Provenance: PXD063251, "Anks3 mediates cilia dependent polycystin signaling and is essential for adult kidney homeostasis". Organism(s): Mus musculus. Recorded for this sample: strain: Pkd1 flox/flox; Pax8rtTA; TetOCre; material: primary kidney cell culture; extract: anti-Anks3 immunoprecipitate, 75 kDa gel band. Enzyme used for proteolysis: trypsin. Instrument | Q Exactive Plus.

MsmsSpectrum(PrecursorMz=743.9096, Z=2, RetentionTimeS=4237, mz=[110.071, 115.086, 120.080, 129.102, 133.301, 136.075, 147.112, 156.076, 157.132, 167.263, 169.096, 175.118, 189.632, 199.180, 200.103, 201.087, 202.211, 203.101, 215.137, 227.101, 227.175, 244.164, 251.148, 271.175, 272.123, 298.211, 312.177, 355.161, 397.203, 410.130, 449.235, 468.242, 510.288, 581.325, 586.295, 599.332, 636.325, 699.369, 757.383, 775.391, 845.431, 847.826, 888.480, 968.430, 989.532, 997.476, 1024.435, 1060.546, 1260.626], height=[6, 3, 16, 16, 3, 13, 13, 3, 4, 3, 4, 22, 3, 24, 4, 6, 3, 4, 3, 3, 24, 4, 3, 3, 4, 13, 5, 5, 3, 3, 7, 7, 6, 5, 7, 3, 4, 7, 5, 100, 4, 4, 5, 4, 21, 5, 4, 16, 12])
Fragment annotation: y1 = 147.112 | y8 = 775.391 | y9 = 888.480 | y10 = 989.532 | y11 = 1060.546 | y13 = 1260.626 | b2 = 227.175 | b3 = 298.211 | b6 = 599.332 | y1-H2O = 129.102 | y8-H2O = 757.383 | y12-H2O^2+ = 586.295 | b6-H2O = 581.325 | a2 = 199.180 | PA internal = 169.096 | AE internal = 201.087 | TL internal = 215.137 | AEA internal = 272.123
Proposed peptides:
#1 LLAEATLPASQTSGK - firm, 99%
Modifications: none
Calculated mass: 1485.8039 Da
Mass error: +0.5 ppm
Matched intensity: 63%
Stretches of unproven order: P8-G14